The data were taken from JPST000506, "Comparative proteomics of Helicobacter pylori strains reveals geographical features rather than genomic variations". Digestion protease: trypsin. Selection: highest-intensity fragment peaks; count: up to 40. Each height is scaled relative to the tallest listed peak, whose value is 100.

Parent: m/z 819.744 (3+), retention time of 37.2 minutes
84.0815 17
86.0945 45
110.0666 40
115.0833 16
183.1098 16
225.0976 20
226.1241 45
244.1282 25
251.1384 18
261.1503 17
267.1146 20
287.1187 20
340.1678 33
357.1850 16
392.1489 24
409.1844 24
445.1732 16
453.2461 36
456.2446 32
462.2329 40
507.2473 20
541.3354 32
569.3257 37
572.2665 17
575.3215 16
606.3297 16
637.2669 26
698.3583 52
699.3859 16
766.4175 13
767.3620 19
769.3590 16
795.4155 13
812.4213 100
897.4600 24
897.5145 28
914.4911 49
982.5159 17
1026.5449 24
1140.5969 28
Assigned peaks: {"261.15": "y2 +NK", "462.23": "y4 +SN", "575.32": "y5 +L", "914.49": "y8 +PQN", "456.24": "b4", "569.33": "b5 +L", "698.36": "b6 +E", "812.42": "b7 +N", "1026.54": "b9 +LT", "1140.60": "b10 +N", "606.33": "b11²⁺ +A", "244.13": "y2-NH3", "897.46": "y8-NH3", "795.42": "b7-NH3", "541.34": "a5", "226.12": "int. PQ", "340.17": "int. NPQ", "357.19": "int. NLE", "84.08": "imm(K-NH3)", "86.09": "imm(L/I)"}
Interpretation: NRANLENLTNAMSNPQNLSNNK
Confidence in the match: 50%
Alternative assignments: NRANIENLTNAMSNPQNLSNNK [50%]